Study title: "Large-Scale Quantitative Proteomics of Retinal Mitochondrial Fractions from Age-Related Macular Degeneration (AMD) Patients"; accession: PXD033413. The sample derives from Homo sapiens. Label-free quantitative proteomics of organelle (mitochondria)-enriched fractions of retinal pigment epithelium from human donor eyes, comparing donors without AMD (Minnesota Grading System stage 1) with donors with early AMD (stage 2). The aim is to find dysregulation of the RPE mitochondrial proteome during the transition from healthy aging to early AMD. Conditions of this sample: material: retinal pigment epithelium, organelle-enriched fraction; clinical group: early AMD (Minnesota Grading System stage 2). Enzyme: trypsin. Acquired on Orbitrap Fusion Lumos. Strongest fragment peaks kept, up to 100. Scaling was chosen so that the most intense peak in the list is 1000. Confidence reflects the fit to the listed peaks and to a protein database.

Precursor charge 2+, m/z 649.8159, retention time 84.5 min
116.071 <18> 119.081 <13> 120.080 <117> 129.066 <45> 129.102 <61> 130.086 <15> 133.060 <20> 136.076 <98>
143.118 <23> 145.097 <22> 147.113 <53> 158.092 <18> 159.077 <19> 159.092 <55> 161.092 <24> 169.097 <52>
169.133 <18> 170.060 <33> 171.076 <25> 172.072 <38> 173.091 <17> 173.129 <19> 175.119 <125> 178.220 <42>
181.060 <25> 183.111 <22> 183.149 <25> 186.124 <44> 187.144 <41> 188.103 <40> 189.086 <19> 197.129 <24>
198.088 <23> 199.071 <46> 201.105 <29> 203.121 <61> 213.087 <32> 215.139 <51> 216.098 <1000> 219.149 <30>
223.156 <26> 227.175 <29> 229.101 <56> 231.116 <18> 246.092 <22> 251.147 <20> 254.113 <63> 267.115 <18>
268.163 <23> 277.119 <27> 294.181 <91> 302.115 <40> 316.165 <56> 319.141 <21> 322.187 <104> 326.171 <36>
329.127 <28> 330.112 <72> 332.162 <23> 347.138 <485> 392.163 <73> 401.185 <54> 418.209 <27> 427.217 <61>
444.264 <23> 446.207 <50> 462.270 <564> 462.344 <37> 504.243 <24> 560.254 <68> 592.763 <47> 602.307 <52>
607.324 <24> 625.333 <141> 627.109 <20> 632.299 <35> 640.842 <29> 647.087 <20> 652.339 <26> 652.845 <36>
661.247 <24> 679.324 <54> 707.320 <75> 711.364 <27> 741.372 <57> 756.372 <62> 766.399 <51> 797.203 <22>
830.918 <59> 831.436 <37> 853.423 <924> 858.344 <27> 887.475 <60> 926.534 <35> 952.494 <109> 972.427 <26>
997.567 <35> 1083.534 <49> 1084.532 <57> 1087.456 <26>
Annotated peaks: 147.113 is y1 +K, 294.181 is y2 +F, 462.270 is y4 +PA, 625.333 is y5 +Y, 756.372 is y6 +M, 853.423 is y7 +P, 427.217 is y7(2+), 952.494 is y8 +V, 1083.534 is y9 +M, 216.098 is b2 +TN, 347.138 is b3 +M, 446.207 is b4 +V, 129.102 is y1-H2O, 130.086 is y1-NH3, 198.088 is b2-H2O, 199.071 is b2-NH3, 329.127 is b3-H2O, 330.112 is b3-NH3, 188.103 is a2, 319.141 is a3, 418.209 is a4, 169.097 is int PA, 169.133 is int VP-CO, 197.129 is int VP, 201.105 is int PM-CO, 203.121 is int MV-CO, 229.101 is int PM, 231.116 is int MV, 246.092 is int NM, 316.165 is int PAF, 332.162 is int YPA, 392.163 is int PMY, 560.254 is int PMYPA, 707.320 is int PMYPAF, 120.080 is imm(F), 136.076 is imm(Y), 1084.532 is y9 isotope
Proposed peptides: {"TNMVPMYPAFK": "almost certain, 99%"}
Mods: none | Elemental formula: C60H91N13O15S2 | Mass error: -2.0 ppm | Matched intensity: 68% | Bond coverage: 8 of 10 | Neutral mass: 1297.617 Da | Cleavage: one end was not made by the enzyme | Order not shown by the fragments: T1-N2, P8-A9